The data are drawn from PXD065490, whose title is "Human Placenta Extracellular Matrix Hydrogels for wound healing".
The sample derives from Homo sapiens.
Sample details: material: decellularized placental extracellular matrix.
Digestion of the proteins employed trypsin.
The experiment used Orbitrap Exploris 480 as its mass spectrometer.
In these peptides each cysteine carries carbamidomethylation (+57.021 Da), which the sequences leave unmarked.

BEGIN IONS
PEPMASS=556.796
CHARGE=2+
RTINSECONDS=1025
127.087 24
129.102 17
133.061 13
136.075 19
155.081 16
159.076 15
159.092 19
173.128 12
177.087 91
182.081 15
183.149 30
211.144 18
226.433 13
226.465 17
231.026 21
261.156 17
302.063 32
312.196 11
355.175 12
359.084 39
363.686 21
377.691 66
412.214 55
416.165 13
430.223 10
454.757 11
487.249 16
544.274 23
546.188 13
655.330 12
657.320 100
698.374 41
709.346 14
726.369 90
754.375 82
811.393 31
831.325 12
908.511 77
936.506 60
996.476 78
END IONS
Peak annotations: 159.076 y2-18, 159.092 imm. W, 177.087 y2, 355.175 b6-17^2+, 363.686 b6^2+, 412.214 b7^2+, 430.223 b3, 454.757 y9-18^2+, 655.330 b5, 698.374 a6, 709.346 b6-17, 726.369 b6, 908.511 a8, 936.506 b8
Best hit: WSRPQAPITG, probability 99%
Modified residues: none
Calculated monoisotopic mass: 1111.5774 Da
Backbone bonds with an ion: 5 of 9
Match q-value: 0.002
Protein match: Fibronectin (FN1, P02751)
Location: 831-840
Stretches of unproven order: W1-R3, P4-Q5, T9-G10